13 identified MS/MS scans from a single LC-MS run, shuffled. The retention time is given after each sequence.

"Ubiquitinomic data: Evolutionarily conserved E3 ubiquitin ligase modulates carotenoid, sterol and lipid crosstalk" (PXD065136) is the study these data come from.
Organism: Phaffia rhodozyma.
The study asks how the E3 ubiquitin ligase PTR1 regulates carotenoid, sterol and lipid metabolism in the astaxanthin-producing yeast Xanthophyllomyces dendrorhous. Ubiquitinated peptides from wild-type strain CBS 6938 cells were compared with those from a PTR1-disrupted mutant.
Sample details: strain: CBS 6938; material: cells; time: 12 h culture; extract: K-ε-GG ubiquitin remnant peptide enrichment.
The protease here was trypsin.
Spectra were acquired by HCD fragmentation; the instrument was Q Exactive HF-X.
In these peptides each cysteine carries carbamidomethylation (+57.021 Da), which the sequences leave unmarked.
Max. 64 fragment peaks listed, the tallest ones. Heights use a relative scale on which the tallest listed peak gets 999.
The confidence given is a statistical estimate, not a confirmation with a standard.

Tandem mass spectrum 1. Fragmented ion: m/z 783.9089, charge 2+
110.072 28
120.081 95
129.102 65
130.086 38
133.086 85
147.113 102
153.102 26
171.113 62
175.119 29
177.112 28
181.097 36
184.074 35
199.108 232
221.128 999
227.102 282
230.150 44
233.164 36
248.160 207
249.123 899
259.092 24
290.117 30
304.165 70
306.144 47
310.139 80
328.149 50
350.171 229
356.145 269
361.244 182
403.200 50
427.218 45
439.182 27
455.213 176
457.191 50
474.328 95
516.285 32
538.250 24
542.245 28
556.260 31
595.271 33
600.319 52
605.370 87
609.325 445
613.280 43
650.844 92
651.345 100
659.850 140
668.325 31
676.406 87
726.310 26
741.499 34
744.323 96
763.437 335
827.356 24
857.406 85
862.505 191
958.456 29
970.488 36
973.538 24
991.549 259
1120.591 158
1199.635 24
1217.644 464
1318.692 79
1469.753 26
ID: TFTPEEVSAMILTK
ID confidence: very strong
Marked peaks: 147.113 -> y1; 248.160 -> y2; 361.244 -> y3; 474.328 -> y4; 605.370 -> y5; 676.406 -> y6; 763.437 -> y7; 862.505 -> y8; 991.549 -> y9; 1120.591 -> y10; 1217.644 -> y11; 609.325 -> y11 2+; 1318.692 -> y12; 659.850 -> y12 2+; 249.123 -> b2; 350.171 -> b3; 129.102 -> y1-H2O; 130.086 -> y1-NH3; 230.150 -> y2-H2O; 973.538 -> y9-H2O; 1199.635 -> y11-H2O; 600.319 -> y11-H2O 2+; 650.844 -> y12-H2O 2+; 221.128 -> a2; 171.113 -> internal TP-CO; 181.097 -> internal TP-H2O; 199.108 -> internal TP; 227.102 -> internal PE; 259.092 -> internal EE; 290.117 -> internal SAM; 310.139 -> internal TPE-H2O; 328.149 -> internal TPE; 356.145 -> internal PEE; 403.200 -> internal SAMI; 455.213 -> internal PEEV; 457.191 -> internal TPEE; 542.245 -> internal PEEVS; 613.280 -> internal PEEVSA; 120.081 -> imm(F); 651.345 -> y12-H2O 2+ M+1
Elution time: 87.6 minutes

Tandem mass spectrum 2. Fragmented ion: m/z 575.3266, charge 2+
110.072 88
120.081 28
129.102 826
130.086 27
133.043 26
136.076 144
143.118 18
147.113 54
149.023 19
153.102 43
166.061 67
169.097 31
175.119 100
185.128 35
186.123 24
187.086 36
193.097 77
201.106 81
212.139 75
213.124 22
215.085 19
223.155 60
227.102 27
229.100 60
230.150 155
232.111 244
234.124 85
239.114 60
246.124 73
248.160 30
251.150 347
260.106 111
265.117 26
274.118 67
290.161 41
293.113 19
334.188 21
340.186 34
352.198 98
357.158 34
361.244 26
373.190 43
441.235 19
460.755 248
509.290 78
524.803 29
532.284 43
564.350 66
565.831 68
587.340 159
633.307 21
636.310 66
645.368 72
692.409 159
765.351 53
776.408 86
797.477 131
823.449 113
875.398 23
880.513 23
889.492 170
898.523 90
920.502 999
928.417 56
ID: TKPMQYLLR
ID confidence: very strong
Marked peaks: 175.119 -> y1; 564.350 -> y4; 692.409 -> y5; 823.449 -> y6; 920.502 -> y7; 460.755 -> y7 2+; 524.803 -> y8 2+; 230.150 -> b2; 212.139 -> b2-H2O; 213.124 -> b2-NH3; 357.158 -> internal PMQ; 633.307 -> internal PMQYL; 136.076 -> imm(Y)
Looks chimeric with: CVLMLQQTR, 2+, precursor 574.80. Ions: 260.106 -> b2; 373.190 -> b3; 532.284 -> y4; 645.368 -> y5; 776.408 -> y6; 889.492 -> y7
Elution time: 54.1 minutes

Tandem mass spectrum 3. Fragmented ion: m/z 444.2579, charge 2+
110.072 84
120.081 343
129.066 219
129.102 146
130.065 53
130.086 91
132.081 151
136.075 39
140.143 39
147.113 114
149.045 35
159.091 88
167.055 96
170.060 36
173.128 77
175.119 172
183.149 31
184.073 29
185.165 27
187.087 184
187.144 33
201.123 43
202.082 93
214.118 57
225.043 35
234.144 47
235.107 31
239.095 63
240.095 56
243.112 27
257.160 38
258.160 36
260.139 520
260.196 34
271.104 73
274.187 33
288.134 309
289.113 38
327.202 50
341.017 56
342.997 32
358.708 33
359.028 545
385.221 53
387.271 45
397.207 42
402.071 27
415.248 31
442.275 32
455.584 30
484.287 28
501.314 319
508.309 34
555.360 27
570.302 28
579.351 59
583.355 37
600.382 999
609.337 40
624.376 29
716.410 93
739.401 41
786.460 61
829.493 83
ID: TWVNLVR
ID confidence: very strong
Marked peaks: 175.119 -> y1; 274.187 -> y2; 387.271 -> y3; 501.314 -> y4; 600.382 -> y5; 786.460 -> y6; 288.134 -> b2; 257.160 -> y2-NH3; 484.287 -> y4-NH3; 583.355 -> y5-NH3; 385.221 -> y6-NH3 2+; 260.139 -> a2; 214.118 -> internal VN; 327.202 -> internal VNL; 159.091 -> imm(W)
Elution time: 67.5 minutes

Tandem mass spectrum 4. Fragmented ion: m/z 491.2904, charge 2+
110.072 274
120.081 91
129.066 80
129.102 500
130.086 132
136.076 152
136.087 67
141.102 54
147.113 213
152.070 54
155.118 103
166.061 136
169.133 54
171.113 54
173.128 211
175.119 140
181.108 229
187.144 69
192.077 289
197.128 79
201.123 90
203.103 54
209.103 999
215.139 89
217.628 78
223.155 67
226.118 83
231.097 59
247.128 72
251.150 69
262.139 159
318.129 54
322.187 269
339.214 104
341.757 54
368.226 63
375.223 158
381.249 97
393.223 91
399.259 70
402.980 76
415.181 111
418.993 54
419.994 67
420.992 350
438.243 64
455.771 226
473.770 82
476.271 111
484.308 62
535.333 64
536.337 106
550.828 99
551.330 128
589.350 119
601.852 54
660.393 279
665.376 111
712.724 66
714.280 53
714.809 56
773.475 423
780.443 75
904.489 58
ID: AHLALTLDK
ID confidence: very strong
Marked peaks: 147.113 -> y1; 262.139 -> y2; 375.223 -> y3; 476.271 -> y4; 589.350 -> y5; 660.393 -> y6; 773.475 -> y7; 455.771 -> y8 2+; 209.103 -> b2; 322.187 -> b3; 393.223 -> b4; 129.102 -> y1-H2O; 130.086 -> y1-NH3; 181.108 -> a2; 187.144 -> internal LT-CO; 197.128 -> internal LT-H2O; 215.139 -> internal LT; 223.155 -> internal HL-CO; 251.150 -> internal HL; 399.259 -> internal LALT; 110.072 -> imm(H)
Elution time: 42.2 minutes

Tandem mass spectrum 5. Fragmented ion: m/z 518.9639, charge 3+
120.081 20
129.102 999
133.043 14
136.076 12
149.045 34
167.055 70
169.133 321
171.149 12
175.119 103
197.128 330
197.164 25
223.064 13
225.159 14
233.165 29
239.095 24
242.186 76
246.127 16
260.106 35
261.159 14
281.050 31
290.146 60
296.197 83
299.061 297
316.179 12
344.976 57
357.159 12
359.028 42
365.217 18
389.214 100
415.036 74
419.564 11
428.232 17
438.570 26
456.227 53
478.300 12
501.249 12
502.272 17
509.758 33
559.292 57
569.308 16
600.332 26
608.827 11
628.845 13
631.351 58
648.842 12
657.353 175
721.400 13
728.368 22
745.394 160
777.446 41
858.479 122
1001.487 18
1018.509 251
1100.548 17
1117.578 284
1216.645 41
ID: IKPVVCINK(gg)VDR
ID confidence: very strong
Marked peaks: 175.119 -> y1; 290.146 -> y2; 389.214 -> y3; 631.351 -> y4; 316.179 -> y4 2+; 745.394 -> y5; 858.479 -> y6; 1018.509 -> y7; 509.758 -> y7 2+; 1117.578 -> y8; 559.292 -> y8 2+; 1216.645 -> y9; 608.827 -> y9 2+; 657.353 -> y10 2+; 438.570 -> y10 3+; 721.400 -> y11 2+; 242.186 -> b2; 728.368 -> y5-NH3; 1001.487 -> y7-NH3; 501.249 -> y7-NH3 2+; 1100.548 -> y8-NH3; 648.842 -> y10-NH3 2+; 225.159 -> b2-NH3; 296.197 -> internal PVV; 456.227 -> internal PVVC; 569.308 -> internal PVVCI; 133.043 -> imm(C(cam))
Elution time: 38.8 minutes

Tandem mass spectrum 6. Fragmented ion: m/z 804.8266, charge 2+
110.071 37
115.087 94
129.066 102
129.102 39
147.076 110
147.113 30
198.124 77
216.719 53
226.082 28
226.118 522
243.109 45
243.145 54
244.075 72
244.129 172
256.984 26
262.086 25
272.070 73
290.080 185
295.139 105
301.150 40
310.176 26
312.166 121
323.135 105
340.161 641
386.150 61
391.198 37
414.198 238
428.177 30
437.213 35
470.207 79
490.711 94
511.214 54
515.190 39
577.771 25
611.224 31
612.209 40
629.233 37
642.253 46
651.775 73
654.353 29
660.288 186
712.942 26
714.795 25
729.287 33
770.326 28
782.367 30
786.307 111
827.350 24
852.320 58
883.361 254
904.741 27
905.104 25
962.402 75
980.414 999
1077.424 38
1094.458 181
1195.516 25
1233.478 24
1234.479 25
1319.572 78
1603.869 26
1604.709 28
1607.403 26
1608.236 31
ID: ECPQNPPGSGDCYK
ID confidence: very strong
Marked peaks: 147.113 -> y1; 310.176 -> y2; 470.207 -> y3; 642.253 -> y5; 729.287 -> y6; 786.307 -> y7; 883.361 -> y8; 980.414 -> y9; 490.711 -> y9 2+; 1094.458 -> y10; 1319.572 -> y12; 660.288 -> y12 2+; 290.080 -> b2; 515.190 -> b4; 629.233 -> b5; 129.102 -> y1-H2O; 962.402 -> y9-H2O; 1077.424 -> y10-NH3; 651.775 -> y12-NH3 2+; 272.070 -> b2-H2O; 611.224 -> b5-H2O; 612.209 -> b5-NH3; 262.086 -> a2; 198.124 -> internal PQ-CO; 226.118 -> internal PQ; 243.109 -> internal QN; 340.161 -> internal PQN; 386.150 -> internal CPQ; 437.213 -> internal PQNP; 511.214 -> internal PPGSGD
Elution time: 23.2 minutes

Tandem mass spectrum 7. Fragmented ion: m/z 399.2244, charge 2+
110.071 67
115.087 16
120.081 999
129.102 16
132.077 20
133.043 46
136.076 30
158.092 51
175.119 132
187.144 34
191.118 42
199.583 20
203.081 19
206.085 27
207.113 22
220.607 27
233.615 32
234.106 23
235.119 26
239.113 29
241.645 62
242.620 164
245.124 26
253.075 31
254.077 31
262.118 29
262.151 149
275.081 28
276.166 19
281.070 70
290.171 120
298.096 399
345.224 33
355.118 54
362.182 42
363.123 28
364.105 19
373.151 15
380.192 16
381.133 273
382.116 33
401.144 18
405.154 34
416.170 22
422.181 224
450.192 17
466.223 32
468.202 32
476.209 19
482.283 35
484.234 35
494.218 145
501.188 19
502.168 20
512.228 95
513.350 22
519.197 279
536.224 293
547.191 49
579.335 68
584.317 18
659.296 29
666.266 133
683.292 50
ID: FAPHLGR
ID confidence: strong
Marked peaks: 175.119 -> y1; 345.224 -> y3; 482.283 -> y4; 241.645 -> y4 2+; 579.335 -> y5; 290.171 -> y5 2+; 158.092 -> y1-NH3; 191.118 -> a2; 110.071 -> imm(H); 120.081 -> imm(F)
Looks chimeric with: CHTIFNCSR, 3+, precursor 398.84. Ions: 262.151 -> y2; 298.096 -> b2; 422.181 -> y3; 512.228 -> b4; 536.224 -> y4; 659.296 -> b5; 683.292 -> y5
Elution time: 26.8 minutes

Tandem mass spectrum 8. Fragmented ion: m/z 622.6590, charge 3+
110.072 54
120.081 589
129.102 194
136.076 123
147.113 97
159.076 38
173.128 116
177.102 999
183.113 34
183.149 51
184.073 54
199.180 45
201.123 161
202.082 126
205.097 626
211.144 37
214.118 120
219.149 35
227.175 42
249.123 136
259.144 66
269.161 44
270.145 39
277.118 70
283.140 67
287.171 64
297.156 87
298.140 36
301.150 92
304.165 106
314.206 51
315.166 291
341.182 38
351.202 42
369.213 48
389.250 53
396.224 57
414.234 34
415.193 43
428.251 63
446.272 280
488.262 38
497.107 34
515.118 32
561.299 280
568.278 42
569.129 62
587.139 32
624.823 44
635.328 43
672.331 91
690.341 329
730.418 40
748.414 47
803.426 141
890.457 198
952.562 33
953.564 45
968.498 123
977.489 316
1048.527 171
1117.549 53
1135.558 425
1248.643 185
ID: GFVNSLLSASSLEDGK(gg)K
ID confidence: very strong
Marked peaks: 147.113 -> y1; 389.250 -> y2; 446.272 -> y3; 561.299 -> y4; 690.341 -> y5; 803.426 -> y6; 890.457 -> y7; 977.489 -> y8; 1048.527 -> y9; 1135.558 -> y10; 568.278 -> y10 2+; 1248.643 -> y11; 624.823 -> y11 2+; 205.097 -> b2; 304.165 -> b3; 129.102 -> y1-H2O; 672.331 -> y5-H2O; 1117.549 -> y10-H2O; 177.102 -> a2; 159.076 -> internal SA; 173.128 -> internal SL-CO; 183.113 -> internal SL-H2O; 184.073 -> internal NS-H2O; 199.180 -> internal LL-CO; 201.123 -> internal SL; 202.082 -> internal NS; 214.118 -> internal VN; 227.175 -> internal LL; 283.140 -> internal VNS-H2O; 297.156 -> internal NSL-H2O; 301.150 -> internal VNS; 314.206 -> internal SLL; 315.166 -> internal NSL; 414.234 -> internal VNSL; 415.193 -> internal DGK(gg); 428.251 -> internal NSLL; 120.081 -> imm(F)
Elution time: 83.6 minutes

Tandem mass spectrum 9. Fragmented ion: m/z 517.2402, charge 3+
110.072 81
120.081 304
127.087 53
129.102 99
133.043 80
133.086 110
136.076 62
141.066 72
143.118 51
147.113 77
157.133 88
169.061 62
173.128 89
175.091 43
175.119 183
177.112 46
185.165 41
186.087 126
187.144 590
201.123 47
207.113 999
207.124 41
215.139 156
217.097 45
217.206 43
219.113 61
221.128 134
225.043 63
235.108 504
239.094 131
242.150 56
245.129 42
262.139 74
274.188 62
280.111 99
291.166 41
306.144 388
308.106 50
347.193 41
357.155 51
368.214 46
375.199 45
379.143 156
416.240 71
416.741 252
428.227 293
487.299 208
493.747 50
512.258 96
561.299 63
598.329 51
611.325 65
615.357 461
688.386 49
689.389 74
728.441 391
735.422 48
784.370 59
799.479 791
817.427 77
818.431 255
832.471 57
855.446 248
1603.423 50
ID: ANCFAMPFVHNNK
ID confidence: very strong
Marked peaks: 147.113 -> y1; 375.199 -> y3; 512.258 -> y4; 611.325 -> y5; 855.446 -> y7; 428.227 -> y7 2+; 493.747 -> y8 2+; 186.087 -> b2; 129.102 -> y1-H2O; 169.061 -> b2-NH3; 110.072 -> imm(H); 120.081 -> imm(F); 133.043 -> imm(C(cam))
Elution time: 67.9 minutes

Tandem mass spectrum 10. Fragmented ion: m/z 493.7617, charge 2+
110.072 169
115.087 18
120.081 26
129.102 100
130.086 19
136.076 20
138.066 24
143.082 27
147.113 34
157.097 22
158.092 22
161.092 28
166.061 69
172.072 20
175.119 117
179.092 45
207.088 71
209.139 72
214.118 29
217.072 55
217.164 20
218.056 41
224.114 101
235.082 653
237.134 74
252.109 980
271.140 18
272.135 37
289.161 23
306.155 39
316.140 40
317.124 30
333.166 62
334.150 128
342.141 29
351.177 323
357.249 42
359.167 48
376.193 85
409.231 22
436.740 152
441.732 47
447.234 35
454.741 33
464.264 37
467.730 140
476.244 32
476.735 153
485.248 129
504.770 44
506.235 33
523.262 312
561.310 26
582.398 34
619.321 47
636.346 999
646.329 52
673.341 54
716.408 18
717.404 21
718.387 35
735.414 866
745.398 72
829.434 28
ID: NHVLFSNR
ID confidence: very strong
Marked peaks: 175.119 -> y1; 289.161 -> y2; 376.193 -> y3; 523.262 -> y4; 636.346 -> y5; 735.414 -> y6; 436.740 -> y7 2+; 252.109 -> b2; 351.177 -> b3; 464.264 -> b4; 158.092 -> y1-NH3; 272.135 -> y2-NH3; 359.167 -> y3-NH3; 506.235 -> y4-NH3; 619.321 -> y5-NH3; 717.404 -> y6-H2O; 718.387 -> y6-NH3; 235.082 -> b2-NH3; 333.166 -> b3-H2O; 334.150 -> b3-NH3; 447.234 -> b4-NH3; 224.114 -> a2; 485.248 -> precursor-NH3 2+; 209.139 -> internal HV-CO; 237.134 -> internal HV; 110.072 -> imm(H); 120.081 -> imm(F)
Elution time: 24.4 minutes

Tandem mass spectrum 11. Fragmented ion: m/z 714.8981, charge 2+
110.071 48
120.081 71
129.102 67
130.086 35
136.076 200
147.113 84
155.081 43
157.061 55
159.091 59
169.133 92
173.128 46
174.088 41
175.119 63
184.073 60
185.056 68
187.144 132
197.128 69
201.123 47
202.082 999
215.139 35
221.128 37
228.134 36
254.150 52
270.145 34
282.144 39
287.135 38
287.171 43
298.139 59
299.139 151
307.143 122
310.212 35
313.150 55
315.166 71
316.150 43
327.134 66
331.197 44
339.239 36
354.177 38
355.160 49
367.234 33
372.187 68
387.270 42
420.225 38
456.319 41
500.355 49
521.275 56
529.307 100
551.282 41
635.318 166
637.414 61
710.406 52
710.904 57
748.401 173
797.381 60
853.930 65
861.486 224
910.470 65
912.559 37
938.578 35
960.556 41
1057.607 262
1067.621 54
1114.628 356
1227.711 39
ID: SNIGPVLLNTLCK
ID confidence: very strong
Marked peaks: 147.113 -> y1; 307.143 -> y2; 420.225 -> y3; 521.275 -> y4; 635.318 -> y5; 748.401 -> y6; 861.486 -> y7; 960.556 -> y8; 1057.607 -> y9; 529.307 -> y9 2+; 1114.628 -> y10; 1227.711 -> y11; 202.082 -> b2; 315.166 -> b3; 372.187 -> b4; 129.102 -> y1-H2O; 130.086 -> y1-NH3; 184.073 -> b2-H2O; 185.056 -> b2-NH3; 298.139 -> b3-NH3; 354.177 -> b4-H2O; 355.160 -> b4-NH3; 551.282 -> b6-NH3; 174.088 -> a2; 287.171 -> a3; 155.081 -> internal GP; 169.133 -> internal PV-CO; 187.144 -> internal TL-CO; 197.128 -> internal PV; 215.139 -> internal TL; 228.134 -> internal NI; 254.150 -> internal GPV; 310.212 -> internal PVL; 367.234 -> internal IGPV
Elution time: 84.4 minutes

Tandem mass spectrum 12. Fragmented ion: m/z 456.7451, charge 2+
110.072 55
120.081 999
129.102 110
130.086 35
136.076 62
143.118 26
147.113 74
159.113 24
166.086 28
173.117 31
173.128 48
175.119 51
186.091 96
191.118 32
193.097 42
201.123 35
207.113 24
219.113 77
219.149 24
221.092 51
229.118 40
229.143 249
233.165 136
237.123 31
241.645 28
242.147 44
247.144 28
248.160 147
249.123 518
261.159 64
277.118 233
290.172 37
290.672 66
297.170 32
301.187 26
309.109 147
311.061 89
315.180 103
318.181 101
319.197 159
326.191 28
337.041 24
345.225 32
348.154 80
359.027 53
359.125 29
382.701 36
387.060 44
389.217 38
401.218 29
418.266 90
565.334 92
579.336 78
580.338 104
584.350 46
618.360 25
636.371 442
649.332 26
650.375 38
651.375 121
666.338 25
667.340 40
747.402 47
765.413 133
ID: FEAFVATK
ID confidence: very strong
Marked peaks: 147.113 -> y1; 248.160 -> y2; 319.197 -> y3; 418.266 -> y4; 565.334 -> y5; 636.371 -> y6; 765.413 -> y7; 277.118 -> b2; 348.154 -> b3; 129.102 -> y1-H2O; 130.086 -> y1-NH3; 301.187 -> y3-H2O; 201.123 -> y4-NH3 2+; 618.360 -> y6-H2O; 747.402 -> y7-H2O; 249.123 -> a2; 191.118 -> internal AF-CO; 219.113 -> internal AF; 219.149 -> internal FV-CO; 247.144 -> internal FV; 318.181 -> internal AFV; 389.217 -> internal AFVA; 120.081 -> imm(F)
Elution time: 48.6 minutes

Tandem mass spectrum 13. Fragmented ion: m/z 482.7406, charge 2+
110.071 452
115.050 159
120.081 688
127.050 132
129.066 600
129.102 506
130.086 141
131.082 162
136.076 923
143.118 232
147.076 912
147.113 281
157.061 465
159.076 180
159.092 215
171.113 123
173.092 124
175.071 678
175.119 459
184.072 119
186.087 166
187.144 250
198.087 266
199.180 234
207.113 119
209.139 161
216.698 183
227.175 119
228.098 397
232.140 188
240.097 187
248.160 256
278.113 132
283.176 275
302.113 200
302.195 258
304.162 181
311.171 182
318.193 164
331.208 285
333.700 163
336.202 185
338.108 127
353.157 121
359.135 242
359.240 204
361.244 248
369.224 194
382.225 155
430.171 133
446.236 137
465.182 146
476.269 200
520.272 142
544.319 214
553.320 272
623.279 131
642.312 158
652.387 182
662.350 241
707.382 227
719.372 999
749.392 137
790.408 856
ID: SSAGWDLTK
ID confidence: very strong
Marked peaks: 147.113 -> y1; 248.160 -> y2; 361.244 -> y3; 476.269 -> y4; 662.350 -> y5; 719.372 -> y6; 790.408 -> y7; 175.071 -> b2; 129.102 -> y1-H2O; 130.086 -> y1-NH3; 157.061 -> b2-H2O; 228.098 -> b3-H2O; 147.076 -> a2; 359.135 -> internal GWD; 430.171 -> internal AGWD; 159.092 -> imm(W)
Elution time: 43.5 minutes